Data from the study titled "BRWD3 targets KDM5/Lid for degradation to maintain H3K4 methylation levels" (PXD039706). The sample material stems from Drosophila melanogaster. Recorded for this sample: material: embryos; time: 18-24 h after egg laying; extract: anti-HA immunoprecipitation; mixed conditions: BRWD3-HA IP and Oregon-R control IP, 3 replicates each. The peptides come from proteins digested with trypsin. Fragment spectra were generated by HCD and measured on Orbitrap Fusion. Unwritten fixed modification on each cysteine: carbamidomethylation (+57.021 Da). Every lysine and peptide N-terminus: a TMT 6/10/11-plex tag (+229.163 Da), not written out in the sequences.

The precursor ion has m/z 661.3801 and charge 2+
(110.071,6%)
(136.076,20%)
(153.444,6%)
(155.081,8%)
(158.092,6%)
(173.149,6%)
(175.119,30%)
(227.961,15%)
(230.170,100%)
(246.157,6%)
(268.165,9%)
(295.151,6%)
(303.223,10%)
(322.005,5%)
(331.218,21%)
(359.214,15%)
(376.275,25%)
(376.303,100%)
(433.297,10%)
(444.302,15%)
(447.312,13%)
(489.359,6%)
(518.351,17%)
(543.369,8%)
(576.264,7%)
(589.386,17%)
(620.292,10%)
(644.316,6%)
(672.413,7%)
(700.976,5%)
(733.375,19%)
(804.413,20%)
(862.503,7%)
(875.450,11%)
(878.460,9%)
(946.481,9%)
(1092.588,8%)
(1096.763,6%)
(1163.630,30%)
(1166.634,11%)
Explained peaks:
ion	m/z
y1	376.275
y2	447.312
y3	518.351
y4	589.386
y6	862.503
b1	359.214
b3	620.292
b4	733.375
b5	804.413
b6	875.450
b7	946.481
a1	331.218
cleaved tag	230.170
Top candidate: ETCLAAAK
Confidence: almost certain
Could also be: n/a
PTMs: only the fixed ones
Molecular formula: C51[13C]8H102N12[15N]2O17S
Residues whose order the peaks leave open: none